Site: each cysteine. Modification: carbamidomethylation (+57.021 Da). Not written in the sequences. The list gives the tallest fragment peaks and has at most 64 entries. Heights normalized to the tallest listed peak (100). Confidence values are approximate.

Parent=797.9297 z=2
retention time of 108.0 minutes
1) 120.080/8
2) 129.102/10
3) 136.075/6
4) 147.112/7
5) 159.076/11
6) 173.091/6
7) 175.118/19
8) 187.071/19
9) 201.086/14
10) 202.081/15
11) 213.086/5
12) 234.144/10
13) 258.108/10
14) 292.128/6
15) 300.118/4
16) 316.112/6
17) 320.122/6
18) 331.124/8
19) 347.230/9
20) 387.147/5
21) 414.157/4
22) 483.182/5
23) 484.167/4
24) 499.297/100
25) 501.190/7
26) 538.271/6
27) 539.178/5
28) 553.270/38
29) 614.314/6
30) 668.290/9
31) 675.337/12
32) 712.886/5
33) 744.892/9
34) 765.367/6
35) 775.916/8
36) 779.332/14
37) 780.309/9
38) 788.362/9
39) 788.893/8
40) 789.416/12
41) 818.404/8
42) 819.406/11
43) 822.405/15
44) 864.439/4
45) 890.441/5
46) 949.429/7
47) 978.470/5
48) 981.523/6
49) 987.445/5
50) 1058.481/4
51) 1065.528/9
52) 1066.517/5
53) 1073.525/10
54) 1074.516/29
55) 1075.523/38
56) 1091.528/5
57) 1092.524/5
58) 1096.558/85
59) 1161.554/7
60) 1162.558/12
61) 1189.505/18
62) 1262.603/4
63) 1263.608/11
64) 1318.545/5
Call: RVEAVTPVEDPNLR, low
Neutral mass: 1593.845 Da
Peak assignments: 175.118 [y1]; 499.297 [y4]; 789.416 [precursor-NH3(2+)]; 981.523 [b9]; 1096.558 [b10]

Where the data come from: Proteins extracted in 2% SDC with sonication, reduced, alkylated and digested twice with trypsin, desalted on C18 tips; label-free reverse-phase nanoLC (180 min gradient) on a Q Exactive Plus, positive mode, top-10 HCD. Sample conditions: organism: Synechococcus; treatment: cyanophage infection. Protease: trypsin. The technique used to fragment the peptides was HCD.